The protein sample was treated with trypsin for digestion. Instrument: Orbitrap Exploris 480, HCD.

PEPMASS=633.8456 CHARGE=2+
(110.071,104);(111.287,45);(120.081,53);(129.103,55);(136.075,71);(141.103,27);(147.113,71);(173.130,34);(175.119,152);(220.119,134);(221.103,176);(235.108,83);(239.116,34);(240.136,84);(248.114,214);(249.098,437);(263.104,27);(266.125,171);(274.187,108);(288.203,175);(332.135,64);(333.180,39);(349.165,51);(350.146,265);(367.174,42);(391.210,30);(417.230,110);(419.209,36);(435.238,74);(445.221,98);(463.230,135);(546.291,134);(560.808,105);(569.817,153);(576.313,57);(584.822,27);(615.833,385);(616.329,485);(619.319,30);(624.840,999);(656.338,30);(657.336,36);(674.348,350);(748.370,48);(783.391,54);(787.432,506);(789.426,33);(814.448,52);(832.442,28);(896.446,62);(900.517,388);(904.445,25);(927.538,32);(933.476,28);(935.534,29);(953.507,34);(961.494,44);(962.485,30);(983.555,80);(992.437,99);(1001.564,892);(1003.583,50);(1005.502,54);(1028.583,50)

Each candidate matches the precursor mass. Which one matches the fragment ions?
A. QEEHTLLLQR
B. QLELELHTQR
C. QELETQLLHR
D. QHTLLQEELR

It is D, QHTLLQEELR. The b and y ions that match come to 2 for A, 2 for B, 2 for C and 10 for D.

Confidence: 99%
Assigned peaks: parent-H2O++ = 624.84, y8+ = 1001.56, y6+ = 787.43, b2-NH3+ = 249.10, y7+ = 900.52, y5+ = 674.35, b3-NH3+ = 350.15, b2-H2O+ = 248.11, HT-H2O internal = 221.10, y2+ = 288.20, b2+ = 266.13, y9++ = 569.82, y1+ = 175.12, b4-NH3+ = 463.23, y4+ = 546.29, y9-H2O++ = 560.81, imm(H) = 110.07, y8-H2O+ = 983.56, b5-NH3+ = 576.31, b3-H2O+ = 349.17, b3+ = 367.17, HT internal = 239.12, y5-H2O+ = 656.34